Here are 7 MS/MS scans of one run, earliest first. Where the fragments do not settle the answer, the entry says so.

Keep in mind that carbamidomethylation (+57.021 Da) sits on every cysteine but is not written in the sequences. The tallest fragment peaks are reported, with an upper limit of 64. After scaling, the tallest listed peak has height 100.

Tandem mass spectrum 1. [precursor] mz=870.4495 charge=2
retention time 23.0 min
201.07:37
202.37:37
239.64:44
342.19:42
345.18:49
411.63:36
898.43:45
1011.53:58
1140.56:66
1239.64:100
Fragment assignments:
1239.64: y10
1140.56: y9
1011.53: y8
345.18: b3
898.43: y7
Candidate: TKDGVVEITGK(+42.01)HEER
Confidence in the match: probable
Alternatives: none
Precursor mass error: -0.3 ppm
Matched intensity: 62%
Cleavages seen: 5 of 14

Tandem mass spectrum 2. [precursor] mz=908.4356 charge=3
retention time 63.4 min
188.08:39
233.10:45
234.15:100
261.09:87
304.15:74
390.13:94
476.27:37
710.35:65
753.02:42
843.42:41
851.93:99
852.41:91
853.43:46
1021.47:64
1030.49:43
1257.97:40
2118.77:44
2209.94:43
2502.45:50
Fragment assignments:
234.15: y2
851.93: y14^2+
390.13: b3
261.09: b2
710.35: y11^2+
1021.47: b8
233.10: a2
843.42: y14-17^2+
476.27: y4
Candidate: MEEFKDQLPADECNKLK(+42.01)EEISK
Confidence in the match: uncertain
Alternatives: MEEFKDQLPADECNK(+42.01)LKEEISK, outside chance
The fragments leave the site open.

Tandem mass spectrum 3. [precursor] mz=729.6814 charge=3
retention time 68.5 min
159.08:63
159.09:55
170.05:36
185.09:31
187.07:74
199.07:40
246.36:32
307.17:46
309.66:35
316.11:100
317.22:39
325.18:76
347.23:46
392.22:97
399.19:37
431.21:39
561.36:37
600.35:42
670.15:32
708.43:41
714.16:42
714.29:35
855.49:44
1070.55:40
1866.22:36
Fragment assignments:
316.11: b3
187.07: b2
159.08: a2
159.09: W immonium
600.35: y4
317.22: y2
Candidate: DAEMPATEKDLAEDAPWK(+42.01)K
Confidence in the match: uncertain
Alternatives: none

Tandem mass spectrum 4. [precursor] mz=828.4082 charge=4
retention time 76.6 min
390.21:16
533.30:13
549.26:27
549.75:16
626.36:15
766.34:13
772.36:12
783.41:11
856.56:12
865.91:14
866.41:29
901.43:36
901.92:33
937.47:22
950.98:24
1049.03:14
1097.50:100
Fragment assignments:
1097.50: y9
901.43: b16^2+
866.41: b15^2+ isotope
549.26: y9^2+
950.98: b17^2+
390.21: y3
865.91: b15^2+
1049.03: b19-18^2+
766.34: y6
Candidate: MK(+42.01)ETAENYLGHTAKNAVITVPAYFNDSQR
Confidence in the match: outside chance
Alternatives: MKETAENYLGHTAK(+42.01)NAVITVPAYFNDSQR, outside chance
The fragments leave the site open.

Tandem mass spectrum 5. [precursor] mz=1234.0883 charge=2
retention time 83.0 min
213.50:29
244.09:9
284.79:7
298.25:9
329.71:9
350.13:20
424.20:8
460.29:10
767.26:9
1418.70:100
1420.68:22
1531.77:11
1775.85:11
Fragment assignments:
1418.70: y12
350.13: b3
1531.77: y13
460.29: y4
244.09: int(DQ)
Candidate: YADLTEDQLPSCESLK(+42.01)DTIAR
Confidence in the match: uncertain
Alternatives: none

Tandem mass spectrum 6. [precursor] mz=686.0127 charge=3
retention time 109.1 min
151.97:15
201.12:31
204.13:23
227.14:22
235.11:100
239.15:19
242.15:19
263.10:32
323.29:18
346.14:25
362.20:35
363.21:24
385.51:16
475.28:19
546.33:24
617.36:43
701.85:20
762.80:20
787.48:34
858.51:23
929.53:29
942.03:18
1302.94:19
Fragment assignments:
235.11: a2
617.36: y7
362.20: y4
787.48: y8
263.10: b2
201.12: int(LS)
929.53: y10
346.14: b3-18
546.33: y6
858.51: y9
204.13: y2
475.28: y5
242.15: int(AK(+42.01))
Candidate: DFTATDLSEFAAK(+42.01)AALSAGK
Confidence in the match: probable
Alternatives: none
Precursor mass error: +0.1 ppm
Matched intensity: 69%
Cleavages seen: 9 of 19

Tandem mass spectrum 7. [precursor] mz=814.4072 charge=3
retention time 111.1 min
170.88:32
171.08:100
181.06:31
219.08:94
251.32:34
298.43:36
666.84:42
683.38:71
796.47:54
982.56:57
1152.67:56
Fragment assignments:
219.08: a2
683.38: y6
982.56: y9
1152.67: y10
796.47: y7
Candidate: DMGGYSTTTDFIK(+42.01)SVIGHLQTK
Confidence in the match: uncertain
Alternatives: none

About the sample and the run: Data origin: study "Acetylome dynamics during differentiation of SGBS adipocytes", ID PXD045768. Sample species: Homo sapiens. Conditions of this sample: strain: SGBS; material: differentiating adipocytes (cells); treatment: adipogenic differentiation; extract: acetyl-lysine immunoaffinity enriched peptides. Digestion of the proteins employed trypsin. Instrument: Q Exactive HF.